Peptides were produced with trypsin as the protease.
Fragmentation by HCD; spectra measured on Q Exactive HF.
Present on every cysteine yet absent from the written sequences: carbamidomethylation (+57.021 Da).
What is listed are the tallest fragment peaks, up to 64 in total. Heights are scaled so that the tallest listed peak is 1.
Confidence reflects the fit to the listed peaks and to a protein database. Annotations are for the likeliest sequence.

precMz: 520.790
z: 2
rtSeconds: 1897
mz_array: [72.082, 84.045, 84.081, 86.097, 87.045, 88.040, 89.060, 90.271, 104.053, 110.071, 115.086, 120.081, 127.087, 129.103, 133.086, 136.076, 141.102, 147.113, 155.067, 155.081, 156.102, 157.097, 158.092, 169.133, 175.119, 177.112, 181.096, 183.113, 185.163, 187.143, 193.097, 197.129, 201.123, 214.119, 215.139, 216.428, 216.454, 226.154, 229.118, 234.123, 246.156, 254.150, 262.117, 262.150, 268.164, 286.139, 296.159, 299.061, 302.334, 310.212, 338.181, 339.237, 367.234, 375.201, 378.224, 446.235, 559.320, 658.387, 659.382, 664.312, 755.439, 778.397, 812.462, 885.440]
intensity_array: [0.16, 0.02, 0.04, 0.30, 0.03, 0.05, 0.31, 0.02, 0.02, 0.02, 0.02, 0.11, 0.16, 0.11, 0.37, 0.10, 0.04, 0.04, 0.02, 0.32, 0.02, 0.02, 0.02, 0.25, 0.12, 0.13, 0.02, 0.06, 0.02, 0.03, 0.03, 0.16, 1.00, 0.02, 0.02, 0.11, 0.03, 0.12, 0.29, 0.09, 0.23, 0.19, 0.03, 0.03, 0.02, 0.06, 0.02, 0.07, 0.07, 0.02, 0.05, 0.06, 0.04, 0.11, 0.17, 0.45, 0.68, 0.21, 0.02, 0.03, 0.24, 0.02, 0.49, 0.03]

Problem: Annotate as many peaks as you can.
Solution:
201.123 → a2
559.320 → y5
812.462 → y8
446.235 → y4
155.081 → int. GP
86.097 → imm(L/I)
229.118 → b2
169.133 → int. PV-CO
755.439 → y7
246.156 → y2
658.387 → y6
254.150 → int. GPV
378.224 → y7(2+)
197.129 → int. PV
72.082 → imm(V)
127.087 → int. GP-CO
175.119 → y1
375.201 → y3
286.139 → b3
88.040 → a1
367.234 → int. LGPV
84.045 → imm(E-H2O)
158.092 → y1-NH3
310.212 → int. PVI
268.164 → int. LGP

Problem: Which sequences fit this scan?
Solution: DLGPVIAEAR
How sure: 0.99
Alternatives: none

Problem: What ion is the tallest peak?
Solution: The signal at m/z 201.123 corresponds to a2, namely the first 2 residues (DL), charge 1+, minus CO.

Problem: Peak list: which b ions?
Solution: b2 and b3.

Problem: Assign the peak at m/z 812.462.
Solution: Peak m/z 812.462 -> y8: the last 8 residues (GPVIAEAR), charge 1+.